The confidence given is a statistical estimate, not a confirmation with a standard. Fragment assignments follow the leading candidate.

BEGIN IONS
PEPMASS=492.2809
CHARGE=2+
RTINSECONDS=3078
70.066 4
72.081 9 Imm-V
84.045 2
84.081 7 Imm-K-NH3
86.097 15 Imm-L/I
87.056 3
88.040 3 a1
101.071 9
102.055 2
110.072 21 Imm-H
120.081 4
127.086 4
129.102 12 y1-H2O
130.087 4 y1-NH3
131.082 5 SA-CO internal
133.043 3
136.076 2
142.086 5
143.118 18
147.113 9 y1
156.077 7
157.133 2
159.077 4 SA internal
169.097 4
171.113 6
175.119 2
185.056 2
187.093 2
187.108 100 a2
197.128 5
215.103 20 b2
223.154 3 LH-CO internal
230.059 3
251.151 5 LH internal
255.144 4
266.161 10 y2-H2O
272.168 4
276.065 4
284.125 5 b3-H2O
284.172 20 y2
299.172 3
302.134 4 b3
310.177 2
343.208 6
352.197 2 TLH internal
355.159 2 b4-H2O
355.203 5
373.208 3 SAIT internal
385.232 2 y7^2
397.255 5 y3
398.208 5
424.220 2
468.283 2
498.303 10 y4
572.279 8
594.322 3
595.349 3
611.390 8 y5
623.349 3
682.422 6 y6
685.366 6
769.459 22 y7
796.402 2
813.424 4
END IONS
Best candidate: DVSAITLHK
Match confidence: 99%
Formula: C43H74N12O14; Precursor error: +2.5 ppm; Explained intensity: 67%; Bond coverage: 7 of 8; Protein: Store-operated calcium entry-associated regulatory factor (CELE_T06D8.9, Q22254); Species: Caenorhabditis elegans; Observed mass: 982.547 Da; Residues the ladder does not order: D1-V2

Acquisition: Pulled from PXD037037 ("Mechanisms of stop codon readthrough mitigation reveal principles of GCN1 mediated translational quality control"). Organisms in this study: Caenorhabditis elegans and Homo sapiens. The proteins were cleaved with trypsin. Instrument used: Q Exactive HF. Fragmentation used: HCD.